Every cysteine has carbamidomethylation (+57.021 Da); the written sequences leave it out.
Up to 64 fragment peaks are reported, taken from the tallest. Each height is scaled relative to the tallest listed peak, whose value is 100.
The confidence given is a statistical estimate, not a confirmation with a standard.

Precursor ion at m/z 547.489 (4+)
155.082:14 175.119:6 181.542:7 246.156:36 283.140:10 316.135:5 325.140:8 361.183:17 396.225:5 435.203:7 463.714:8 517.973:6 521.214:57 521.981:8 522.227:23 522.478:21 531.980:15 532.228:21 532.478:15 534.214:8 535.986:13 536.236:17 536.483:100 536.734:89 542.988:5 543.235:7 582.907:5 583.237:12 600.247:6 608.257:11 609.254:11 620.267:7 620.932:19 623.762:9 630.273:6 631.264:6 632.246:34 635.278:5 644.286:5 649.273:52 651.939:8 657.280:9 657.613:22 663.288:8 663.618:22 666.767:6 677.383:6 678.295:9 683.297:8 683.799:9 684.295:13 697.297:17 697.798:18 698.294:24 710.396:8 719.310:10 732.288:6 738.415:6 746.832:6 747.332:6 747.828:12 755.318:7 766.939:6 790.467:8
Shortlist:
#1 GPQLFHMDPSGTFVQCDAR plus an aluminium ion in place of three protons (+23.958 Da), site not determined - 40%
#2 something else - 60%
Measured neutral mass: 2185.927 Da
Annotated peaks: 155.08 = b2 | 175.12 = y1 | 246.16 = y2 | 283.14 = b3 | 316.14 = y5-H2O++ | 325.14 = y5++ | 361.18 = y3 | 396.23 = b4 | 521.21 = y4 | 542.99 = parent-H2O++++ | 543.24 = parent-NH3++++ | 631.26 = y5-H2O | 632.25 = y5-NH3 | 649.27 = y5 | 678.30 = y17+++

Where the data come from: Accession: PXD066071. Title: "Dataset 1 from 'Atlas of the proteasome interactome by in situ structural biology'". The sample is from Homo sapiens. Experimental condition: treatment: in situ SDA crosslinking with UV; fraction: SEC fraction 8. The protease used was trypsin. Spectra from Orbitrap Eclipse.